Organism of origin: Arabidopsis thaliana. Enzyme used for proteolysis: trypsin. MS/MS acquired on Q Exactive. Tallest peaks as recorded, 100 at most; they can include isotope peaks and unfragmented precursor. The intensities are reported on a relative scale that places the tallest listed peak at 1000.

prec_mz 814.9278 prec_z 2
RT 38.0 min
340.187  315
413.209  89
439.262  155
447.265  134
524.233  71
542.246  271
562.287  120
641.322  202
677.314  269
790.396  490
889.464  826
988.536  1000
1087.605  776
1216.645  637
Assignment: DSPLEVVVLN(deam)DSGGVK, secure, 99%
PTMs: deamidation on N10 | Formula: C70H117N17O27 | Precursor error: +6.5 ppm | Backbone bonds with an ion: 8 of 15 | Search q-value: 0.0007 | Neutral mass: 1627.841 Da | Stretches of unproven order: D1-L4, S12-K16
Ion assignments:
m/z 447.27: y_5
m/z 562.29: y_6
m/z 677.31: y_7
m/z 790.40: y_8
m/z 889.46: y_9
m/z 988.54: y_10
m/z 1087.61: y_11
m/z 1216.65: y_12
m/z 413.21: b_4
m/z 542.25: b_5
m/z 641.32: b_6
m/z 524.23: b_5-H2O
m/z 340.19: int PLE